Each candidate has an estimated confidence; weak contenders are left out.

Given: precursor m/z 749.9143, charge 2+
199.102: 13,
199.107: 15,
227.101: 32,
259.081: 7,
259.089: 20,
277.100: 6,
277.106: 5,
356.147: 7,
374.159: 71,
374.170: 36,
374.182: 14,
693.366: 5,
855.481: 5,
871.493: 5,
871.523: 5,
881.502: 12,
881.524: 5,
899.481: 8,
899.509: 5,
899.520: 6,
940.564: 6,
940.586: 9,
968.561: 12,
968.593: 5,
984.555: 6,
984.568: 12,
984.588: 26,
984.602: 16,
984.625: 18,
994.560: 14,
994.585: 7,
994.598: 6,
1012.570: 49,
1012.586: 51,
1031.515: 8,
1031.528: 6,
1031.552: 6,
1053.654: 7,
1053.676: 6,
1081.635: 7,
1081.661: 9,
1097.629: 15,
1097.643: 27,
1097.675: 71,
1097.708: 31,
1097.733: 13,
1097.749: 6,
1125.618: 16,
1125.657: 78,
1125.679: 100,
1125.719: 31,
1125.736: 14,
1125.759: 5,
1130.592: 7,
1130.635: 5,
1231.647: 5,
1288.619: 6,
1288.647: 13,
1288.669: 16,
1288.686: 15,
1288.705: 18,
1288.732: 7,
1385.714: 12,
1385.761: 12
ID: IPGTVVRTSTIPEE
ID confidence: confident
Next best: nothing close
Mods: none
Calculated mass: 1497.8039 Da
Error: +6.8 ppm
Share of listed intensity explained: 36%
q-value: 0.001
Measured neutral mass: 1497.814 Da
Order not fixed by the main ion series: V6-T10
What each peak is: 1125.657 b_11, 1097.675 a_11, 374.159 y_3, 1012.586 b_10, 984.588 a_10, 259.089 y_2-H2O, 1288.669 y_12, 994.560 b_10-H2O, 1385.714 y_13, 356.147 y_3-H2O, 1130.592 y_10, 1031.528 y_9, 693.366 y_13(2+), 1231.647 y_11, 277.106 y_2

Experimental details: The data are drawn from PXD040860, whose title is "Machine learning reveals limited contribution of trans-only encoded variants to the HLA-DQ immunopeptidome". Species: Homo sapiens. Digestion protocol: none (no protease). Measured on TripleTOF 5600.